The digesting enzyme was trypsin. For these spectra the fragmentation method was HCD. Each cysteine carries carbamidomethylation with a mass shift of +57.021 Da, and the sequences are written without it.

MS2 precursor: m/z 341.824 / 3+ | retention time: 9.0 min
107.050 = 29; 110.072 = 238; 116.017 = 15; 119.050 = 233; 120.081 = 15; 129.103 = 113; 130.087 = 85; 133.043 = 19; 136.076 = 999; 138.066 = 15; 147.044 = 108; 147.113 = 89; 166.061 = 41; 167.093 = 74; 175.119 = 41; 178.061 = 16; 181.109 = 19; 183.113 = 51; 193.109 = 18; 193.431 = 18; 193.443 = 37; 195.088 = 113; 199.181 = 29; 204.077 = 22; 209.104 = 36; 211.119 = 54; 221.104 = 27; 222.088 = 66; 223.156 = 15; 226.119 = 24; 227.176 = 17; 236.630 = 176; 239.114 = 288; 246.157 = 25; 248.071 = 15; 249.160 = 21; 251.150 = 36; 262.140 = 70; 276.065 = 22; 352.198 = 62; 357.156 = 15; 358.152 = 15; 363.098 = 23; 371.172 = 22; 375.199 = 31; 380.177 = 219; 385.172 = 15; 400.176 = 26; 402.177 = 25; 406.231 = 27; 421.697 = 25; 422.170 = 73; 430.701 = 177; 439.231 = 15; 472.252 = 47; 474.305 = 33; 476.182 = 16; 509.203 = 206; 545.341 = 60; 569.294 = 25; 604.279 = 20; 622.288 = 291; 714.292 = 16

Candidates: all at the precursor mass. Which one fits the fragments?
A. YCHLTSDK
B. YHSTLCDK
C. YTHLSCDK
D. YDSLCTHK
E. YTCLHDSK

C, sequence YTHLSCDK. A count of matched b and y ions gives 3 for A, 4 for B, 8 for C, 2 for D and 3 for E.

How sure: confident
Ions assigned: 147.113 is y1, 262.140 is y2, 422.170 is y3, 509.203 is y4, 622.288 is y5, 380.177 is y6²⁺, 430.701 is y7²⁺, 402.177 is b3, 129.103 is y1-H2O, 130.087 is y1-NH3, 604.279 is y5-H2O, 371.172 is y6-H2O²⁺, 421.697 is y7-H2O²⁺, 211.119 is int. TH-CO, 221.104 is int. TH-H2O, 223.156 is int. HL-CO, 239.114 is int. TH, 248.071 is int. SC, 251.150 is int. HL, 276.065 is int. CD, 352.198 is int. THL, 363.098 is int. SCD, 439.231 is int. THLS, 476.182 is int. LSCD, 110.072 is imm. H, 133.043 is imm. C(cam), 136.076 is imm. Y